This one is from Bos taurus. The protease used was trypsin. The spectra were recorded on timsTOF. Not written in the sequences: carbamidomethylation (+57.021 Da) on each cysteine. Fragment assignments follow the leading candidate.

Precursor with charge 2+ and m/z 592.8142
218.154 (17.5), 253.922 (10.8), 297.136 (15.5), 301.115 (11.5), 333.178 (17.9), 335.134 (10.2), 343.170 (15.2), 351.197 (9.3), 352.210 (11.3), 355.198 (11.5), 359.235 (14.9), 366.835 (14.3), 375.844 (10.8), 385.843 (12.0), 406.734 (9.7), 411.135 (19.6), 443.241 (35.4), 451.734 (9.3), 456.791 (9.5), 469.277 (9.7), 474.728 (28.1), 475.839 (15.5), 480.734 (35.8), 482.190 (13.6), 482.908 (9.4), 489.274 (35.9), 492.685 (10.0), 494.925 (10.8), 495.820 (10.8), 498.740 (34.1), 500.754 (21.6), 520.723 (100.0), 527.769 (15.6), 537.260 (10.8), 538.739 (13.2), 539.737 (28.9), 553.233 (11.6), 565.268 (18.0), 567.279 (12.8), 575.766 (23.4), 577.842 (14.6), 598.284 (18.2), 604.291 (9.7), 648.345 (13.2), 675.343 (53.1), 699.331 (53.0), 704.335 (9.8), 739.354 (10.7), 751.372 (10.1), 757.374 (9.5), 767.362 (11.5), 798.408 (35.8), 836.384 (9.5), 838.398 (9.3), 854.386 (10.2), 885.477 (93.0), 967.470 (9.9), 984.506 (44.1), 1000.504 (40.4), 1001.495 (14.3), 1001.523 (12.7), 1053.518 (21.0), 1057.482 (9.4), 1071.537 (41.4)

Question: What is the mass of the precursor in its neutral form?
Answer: (m/z − 1.00728) × 2 = 1183.614 Da.

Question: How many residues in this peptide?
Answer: 11 residues in total.

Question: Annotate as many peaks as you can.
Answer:
218.15	y2
333.18	y3
598.28	y5
699.33	y6
798.41	y7
984.51	y9
1071.54	y10
967.47	b9
1053.52	y10-H2O
527.77	y10-NH3++

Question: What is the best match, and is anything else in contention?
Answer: LSSVVTQHDAK 99%
Another precursor seems to contribute: GQDPLADRGEK (2+), giving b3 301.12, y4 489.27, y6 675.34, y8 885.48, y9 1000.50